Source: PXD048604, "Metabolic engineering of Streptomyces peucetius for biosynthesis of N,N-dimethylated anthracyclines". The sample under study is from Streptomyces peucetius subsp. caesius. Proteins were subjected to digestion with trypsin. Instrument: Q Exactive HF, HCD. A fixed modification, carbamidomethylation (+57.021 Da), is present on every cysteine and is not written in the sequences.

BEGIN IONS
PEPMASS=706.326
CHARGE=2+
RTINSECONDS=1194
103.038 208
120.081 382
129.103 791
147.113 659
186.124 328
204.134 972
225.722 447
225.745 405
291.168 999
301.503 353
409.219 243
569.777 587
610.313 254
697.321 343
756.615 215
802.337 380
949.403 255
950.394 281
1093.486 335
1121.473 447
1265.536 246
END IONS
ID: ASDGRDAEFTASGK (90%)
Bond coverage: 6 of 13; From protein: DNA topoisomerase 1 (topA, A0ABY6I9D3); Protein positions: 435-448; Observed mass: 1410.637 Da
Fragment ions: y1+ +K 147.113 | y2+ +G 204.134 | y3+ +S 291.168 | y6+ +FTA 610.313 | y11++ 569.777 | b8+ 802.337 | b9+ +F 949.403 | b11+ +TA 1121.473 | b13+ +SG 1265.536 | y1-H2O+ 129.103 | y2-H2O+ 186.124 | a11+ 1093.486 | prec-H2O++ 697.321 | Imm-F 120.081